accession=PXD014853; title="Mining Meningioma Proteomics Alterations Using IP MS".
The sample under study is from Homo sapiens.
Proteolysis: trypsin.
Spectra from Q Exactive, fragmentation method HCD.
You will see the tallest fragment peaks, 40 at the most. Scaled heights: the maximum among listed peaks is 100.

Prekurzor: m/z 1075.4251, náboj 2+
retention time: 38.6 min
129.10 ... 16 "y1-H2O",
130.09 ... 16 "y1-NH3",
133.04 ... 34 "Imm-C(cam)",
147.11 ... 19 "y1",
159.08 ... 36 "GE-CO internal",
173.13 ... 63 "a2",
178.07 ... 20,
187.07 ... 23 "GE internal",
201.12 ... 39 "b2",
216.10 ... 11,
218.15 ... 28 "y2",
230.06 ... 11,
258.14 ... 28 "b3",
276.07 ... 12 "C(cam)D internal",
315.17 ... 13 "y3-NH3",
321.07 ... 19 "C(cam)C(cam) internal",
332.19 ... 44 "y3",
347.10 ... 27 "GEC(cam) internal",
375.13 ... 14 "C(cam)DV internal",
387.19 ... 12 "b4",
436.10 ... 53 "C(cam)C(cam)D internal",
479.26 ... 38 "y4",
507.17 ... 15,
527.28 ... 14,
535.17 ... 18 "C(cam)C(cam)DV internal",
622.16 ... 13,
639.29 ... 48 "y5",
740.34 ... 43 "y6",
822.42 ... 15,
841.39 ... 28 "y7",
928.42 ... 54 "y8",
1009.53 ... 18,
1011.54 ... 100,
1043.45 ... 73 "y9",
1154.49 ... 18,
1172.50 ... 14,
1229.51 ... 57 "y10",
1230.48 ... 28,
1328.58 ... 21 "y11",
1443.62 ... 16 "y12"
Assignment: SLGEC(cam)C(cam)DVE(cam)DSTTC(cam)FNAK
Reliability: likely
Measured neutral mass: 2148.836 Da